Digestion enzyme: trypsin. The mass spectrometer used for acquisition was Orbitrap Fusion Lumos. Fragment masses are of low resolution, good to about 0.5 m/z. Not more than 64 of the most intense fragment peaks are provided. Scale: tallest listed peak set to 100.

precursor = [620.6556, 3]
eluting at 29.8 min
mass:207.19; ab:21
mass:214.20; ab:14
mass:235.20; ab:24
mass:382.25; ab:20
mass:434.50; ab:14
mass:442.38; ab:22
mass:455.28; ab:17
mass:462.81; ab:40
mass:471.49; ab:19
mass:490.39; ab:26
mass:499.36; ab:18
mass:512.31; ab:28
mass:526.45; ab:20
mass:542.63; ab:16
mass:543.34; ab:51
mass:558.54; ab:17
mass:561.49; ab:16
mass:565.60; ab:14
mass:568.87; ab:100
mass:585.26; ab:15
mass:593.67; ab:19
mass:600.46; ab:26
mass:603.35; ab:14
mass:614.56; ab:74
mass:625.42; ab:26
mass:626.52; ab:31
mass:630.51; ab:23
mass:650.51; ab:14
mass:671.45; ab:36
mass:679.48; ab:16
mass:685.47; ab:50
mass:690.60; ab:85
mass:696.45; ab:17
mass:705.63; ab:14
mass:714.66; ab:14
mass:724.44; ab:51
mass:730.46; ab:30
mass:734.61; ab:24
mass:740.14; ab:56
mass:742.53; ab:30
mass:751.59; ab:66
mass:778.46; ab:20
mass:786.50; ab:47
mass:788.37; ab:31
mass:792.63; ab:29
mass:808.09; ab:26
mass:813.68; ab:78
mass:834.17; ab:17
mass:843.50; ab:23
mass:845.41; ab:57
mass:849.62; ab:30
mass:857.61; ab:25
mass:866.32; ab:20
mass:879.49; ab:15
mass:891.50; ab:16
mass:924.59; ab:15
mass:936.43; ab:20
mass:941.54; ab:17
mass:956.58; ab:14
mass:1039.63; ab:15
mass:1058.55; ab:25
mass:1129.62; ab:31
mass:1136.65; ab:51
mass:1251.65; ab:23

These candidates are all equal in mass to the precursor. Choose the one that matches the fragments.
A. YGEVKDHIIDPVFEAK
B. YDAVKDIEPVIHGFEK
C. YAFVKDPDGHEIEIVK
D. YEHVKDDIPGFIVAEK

The answer is C. Per candidate, the matched b and y ions number 5 for A, 6 for B, 21 for C and 3 for D.

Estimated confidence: 99%
Fragment annotation:
m/z 730.46: y6
m/z 434.50: y7^2+
m/z 924.59: y8
m/z 462.81: y8^2+
m/z 1039.63: y9
m/z 1136.65: y10
m/z 568.87: y10^2+
m/z 1251.65: y11
m/z 626.52: y11^2+
m/z 690.60: y12^2+
m/z 740.14: y13^2+
m/z 813.68: y14^2+
m/z 235.20: b2
m/z 382.25: b3
m/z 724.44: b6
m/z 936.43: b8
m/z 630.51: b11^2+
m/z 751.59: b13^2+
m/z 808.09: b14^2+
m/z 857.61: b15^2+
m/z 742.53: b13-H2O^2+
m/z 207.19: a2
m/z 696.45: a6